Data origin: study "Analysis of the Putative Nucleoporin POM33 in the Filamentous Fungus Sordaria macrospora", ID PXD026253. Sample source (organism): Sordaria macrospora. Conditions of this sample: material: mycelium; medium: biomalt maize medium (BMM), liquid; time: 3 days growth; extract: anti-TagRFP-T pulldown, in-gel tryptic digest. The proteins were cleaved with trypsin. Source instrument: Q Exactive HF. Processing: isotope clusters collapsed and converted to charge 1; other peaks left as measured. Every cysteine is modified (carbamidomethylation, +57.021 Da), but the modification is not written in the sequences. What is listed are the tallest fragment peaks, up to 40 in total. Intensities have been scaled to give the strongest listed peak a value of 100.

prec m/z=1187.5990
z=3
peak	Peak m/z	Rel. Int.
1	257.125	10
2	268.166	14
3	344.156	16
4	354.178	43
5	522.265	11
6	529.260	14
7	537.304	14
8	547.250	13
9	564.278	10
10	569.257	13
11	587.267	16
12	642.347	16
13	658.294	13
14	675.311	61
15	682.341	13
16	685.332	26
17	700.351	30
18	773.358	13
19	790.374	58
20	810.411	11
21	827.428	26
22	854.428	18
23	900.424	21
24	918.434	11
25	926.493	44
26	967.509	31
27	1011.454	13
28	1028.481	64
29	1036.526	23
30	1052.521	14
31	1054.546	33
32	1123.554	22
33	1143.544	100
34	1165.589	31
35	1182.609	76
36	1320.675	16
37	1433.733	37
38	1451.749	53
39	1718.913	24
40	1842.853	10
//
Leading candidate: LSQAELGQVQQPTAPVAPATTSELPQQPAYSQQP
Conf.: 0.90
Modifications: none; Precursor mass error: -1.2 ppm; Share of listed intensity explained: 80%; Cleavages seen: 11 of 33; Protein: MARVEL domain-containing protein (SMACR_03005, A0A8S8ZMC2); Protein positions: 168-201; Protein's organism: Sordaria macrospora; Measured neutral mass: 3559.775 Da; Specificity: one end was not made by the enzyme
Interpreted peaks:
- y10, 1143.544
- b11, 1182.609
- y9-18, 1028.481
- y6-18, 675.311
- y7, 790.374
- b14, 1451.749
- b9, 926.493
- y3-18, 354.178
- b14-18, 1433.733
- b10, 1054.546
- b11-17, 1165.589
- int(PQQPAY), 685.332
- b8, 827.428
- b17, 1718.913
- y8-18, 900.424
- int(SQQ), 344.156
- b6, 642.347
- int(PATTSE), 587.267
- int(PTAPVA), 537.304
- int(APV), 268.166
- b5, 529.260
- b7-17, 682.341
- int(PAYSQ), 547.250
- y7-17, 773.358
- int(PQQPA), 522.265
- y8, 918.434
- b8-17, 810.411
- int(QQ), 257.125